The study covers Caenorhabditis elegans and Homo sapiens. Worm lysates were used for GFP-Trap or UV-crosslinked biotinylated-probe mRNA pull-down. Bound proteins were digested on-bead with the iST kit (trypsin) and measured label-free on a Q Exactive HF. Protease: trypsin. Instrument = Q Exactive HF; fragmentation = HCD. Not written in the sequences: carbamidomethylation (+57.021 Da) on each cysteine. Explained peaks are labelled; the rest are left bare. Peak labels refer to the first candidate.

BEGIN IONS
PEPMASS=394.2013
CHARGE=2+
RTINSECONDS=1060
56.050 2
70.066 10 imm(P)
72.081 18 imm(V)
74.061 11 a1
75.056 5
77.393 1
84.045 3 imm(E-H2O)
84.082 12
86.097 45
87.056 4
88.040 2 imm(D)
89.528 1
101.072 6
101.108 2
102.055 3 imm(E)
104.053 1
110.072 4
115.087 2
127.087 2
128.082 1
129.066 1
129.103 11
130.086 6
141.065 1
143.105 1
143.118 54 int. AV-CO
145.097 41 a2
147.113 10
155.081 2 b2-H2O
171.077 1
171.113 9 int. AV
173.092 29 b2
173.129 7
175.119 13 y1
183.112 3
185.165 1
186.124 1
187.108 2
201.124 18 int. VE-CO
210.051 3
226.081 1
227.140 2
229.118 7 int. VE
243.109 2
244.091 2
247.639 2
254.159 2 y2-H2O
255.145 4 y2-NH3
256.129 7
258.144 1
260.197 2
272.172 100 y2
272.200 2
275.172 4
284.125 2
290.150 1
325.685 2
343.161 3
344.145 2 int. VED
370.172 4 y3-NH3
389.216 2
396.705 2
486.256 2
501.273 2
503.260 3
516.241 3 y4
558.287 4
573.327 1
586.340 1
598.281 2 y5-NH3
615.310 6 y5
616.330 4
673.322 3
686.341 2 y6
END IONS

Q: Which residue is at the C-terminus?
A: That is arginine (R).

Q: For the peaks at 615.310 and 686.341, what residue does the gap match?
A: Delta = 71.031; match: alanine (A) (residue mass 71.037).

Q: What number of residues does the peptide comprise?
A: Length: 7 residues.

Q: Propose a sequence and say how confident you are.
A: TAVEDPR, 95%

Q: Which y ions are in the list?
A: y1, y2, y4, y5 and y6.

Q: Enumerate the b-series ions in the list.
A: b2.

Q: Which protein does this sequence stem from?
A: Dihydrolipoyllysine-residue succinyltransferase component of 2-oxoglutarate dehydrogenase complex, mitochondrial (dlst-1, O45148, Caenorhabditis elegans), residues 451 to 457.

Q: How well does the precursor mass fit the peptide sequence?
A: Error in ppm: +1.1 (calculated m/z 394.2009).